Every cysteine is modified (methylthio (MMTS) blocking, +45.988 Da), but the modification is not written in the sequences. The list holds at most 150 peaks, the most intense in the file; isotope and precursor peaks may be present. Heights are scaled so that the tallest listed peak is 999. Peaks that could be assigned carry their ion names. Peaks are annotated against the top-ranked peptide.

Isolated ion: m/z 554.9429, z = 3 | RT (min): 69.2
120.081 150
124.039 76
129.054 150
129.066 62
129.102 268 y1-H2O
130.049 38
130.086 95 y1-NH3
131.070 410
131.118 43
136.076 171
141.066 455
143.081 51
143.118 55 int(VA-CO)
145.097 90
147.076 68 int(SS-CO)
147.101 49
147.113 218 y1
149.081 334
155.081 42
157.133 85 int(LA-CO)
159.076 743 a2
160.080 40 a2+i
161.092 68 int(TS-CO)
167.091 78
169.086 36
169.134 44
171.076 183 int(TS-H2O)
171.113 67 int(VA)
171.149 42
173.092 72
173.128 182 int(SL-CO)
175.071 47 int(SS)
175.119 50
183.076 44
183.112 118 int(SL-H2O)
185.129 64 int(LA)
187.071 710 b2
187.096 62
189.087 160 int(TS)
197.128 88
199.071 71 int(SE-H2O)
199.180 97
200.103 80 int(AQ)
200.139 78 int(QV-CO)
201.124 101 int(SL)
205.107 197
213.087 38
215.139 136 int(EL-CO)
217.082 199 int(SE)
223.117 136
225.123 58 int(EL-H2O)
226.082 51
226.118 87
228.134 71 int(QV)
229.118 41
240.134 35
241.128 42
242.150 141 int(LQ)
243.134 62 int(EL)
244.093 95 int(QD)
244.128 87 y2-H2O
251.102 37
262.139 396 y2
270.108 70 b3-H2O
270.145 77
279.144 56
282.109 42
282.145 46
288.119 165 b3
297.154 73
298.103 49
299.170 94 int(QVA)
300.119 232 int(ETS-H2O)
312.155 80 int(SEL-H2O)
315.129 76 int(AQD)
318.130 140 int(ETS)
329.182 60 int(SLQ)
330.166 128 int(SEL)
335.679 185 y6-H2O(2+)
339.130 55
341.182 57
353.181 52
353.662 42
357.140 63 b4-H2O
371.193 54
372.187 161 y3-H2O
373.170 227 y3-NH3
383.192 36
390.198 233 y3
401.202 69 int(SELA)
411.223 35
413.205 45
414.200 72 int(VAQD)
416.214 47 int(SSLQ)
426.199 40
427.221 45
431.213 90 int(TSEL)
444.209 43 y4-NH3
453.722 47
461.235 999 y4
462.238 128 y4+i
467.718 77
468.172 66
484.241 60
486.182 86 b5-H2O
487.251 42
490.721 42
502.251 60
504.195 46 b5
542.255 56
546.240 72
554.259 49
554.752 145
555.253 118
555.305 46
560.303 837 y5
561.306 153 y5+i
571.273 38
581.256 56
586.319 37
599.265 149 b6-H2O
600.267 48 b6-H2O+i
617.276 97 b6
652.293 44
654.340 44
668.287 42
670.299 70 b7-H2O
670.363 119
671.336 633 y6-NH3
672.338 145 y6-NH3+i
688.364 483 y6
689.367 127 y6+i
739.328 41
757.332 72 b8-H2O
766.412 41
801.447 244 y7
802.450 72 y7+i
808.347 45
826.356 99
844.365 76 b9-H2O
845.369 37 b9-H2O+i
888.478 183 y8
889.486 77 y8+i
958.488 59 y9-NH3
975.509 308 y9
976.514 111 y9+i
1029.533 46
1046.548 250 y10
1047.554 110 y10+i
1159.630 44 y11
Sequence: GETSELASSLQVAQDK
Assignment confidence: confident
Mods: none
Calculated monoisotopic mass: 1661.8108 Da
Share of listed intensity explained: 69%
Measured neutral mass: 1661.807 Da
Stretches of unproven order: G1-E2, S4-E5

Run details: The specimen is from Marchantia polymorpha. The peptides result from digestion with trypsin. The mass spectrometer used was Orbitrap Exploris 480, with HCD as the fragmentation method.